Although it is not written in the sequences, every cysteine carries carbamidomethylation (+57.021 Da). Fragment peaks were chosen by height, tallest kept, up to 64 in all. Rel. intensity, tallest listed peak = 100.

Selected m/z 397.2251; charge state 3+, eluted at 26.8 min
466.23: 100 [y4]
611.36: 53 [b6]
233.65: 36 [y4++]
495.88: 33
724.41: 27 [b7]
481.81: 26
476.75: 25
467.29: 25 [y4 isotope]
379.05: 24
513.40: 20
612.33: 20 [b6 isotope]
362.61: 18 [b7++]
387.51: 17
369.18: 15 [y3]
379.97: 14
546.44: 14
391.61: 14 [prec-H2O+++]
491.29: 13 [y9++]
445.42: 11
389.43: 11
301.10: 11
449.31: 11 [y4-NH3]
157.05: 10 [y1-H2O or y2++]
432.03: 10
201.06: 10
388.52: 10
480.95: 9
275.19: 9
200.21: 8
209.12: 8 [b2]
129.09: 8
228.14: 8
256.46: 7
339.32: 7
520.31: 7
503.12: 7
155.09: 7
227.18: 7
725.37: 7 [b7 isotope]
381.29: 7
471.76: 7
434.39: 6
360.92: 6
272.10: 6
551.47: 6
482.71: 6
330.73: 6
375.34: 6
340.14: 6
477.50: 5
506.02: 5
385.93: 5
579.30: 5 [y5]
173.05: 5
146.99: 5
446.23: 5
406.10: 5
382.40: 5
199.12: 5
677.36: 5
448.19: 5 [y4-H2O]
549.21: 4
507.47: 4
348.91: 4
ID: AHLAAFLPGHR
Probability correct: 99%
Modifications: none; Monoisotopic mass: 1188.6516 Da; Error: +1.6 ppm; Stretches of unproven order: A1-H2, L3-F6, G9-R11

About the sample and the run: Species of origin: Cutibacterium granulosum DSM 20700. The enzyme used for digestion was trypsin. Spectra were acquired by CID fragmentation; the instrument was Orbitrap Fusion Lumos. Expect fragment mass errors of up to 0.5 m/z.